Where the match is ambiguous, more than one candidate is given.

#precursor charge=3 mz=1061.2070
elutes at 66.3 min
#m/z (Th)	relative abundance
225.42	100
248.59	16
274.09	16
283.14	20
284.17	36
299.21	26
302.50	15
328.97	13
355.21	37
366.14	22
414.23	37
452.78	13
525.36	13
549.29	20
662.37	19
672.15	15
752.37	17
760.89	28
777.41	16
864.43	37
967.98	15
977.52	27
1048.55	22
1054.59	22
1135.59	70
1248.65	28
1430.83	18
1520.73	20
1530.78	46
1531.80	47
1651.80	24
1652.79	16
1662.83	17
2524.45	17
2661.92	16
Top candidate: KVADALTNAVAHVDDMPNALSALSDLH(cam)AHK (90%)
Mods: carbamidomethylation on H27
Calculated mass: 3180.5986 Da
Backbone bonds with an ion: 15 of 29
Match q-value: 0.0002
Protein's organism: Homo sapiens
Measured neutral mass: 3180.599 Da
Residues the ladder does not order: K1-A3, A5-A11, H12-D15, P17-A19, H29-K30
Peak assignments: 284.17: y2 | 355.21: y3 | 549.29: y4 | 662.37: y5 | 777.41: y6 | 864.43: y7 | 977.52: y8 | 1048.55: y9 | 1135.59: y10 | 1248.65: y11 | 1530.78: y14 | 299.21: b3 | 414.23: b4 | 1054.59: b11 | 760.89: b15(2+) | 1651.80: b16 | 752.37: b15-NH3(2+) | 283.14: internal-PNA | 1531.80: y14 isotope

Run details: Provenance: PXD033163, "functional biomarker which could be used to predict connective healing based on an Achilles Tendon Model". Source organism: Homo sapiens. Experimental condition: material: Achilles tendon biopsy; clinical group: acute Achilles tendon rupture; method: C18 nanoLC, Q Exactive HF, data-dependent HCD. The proteins had been digested by trypsin. MS2 fragmentation method: HCD.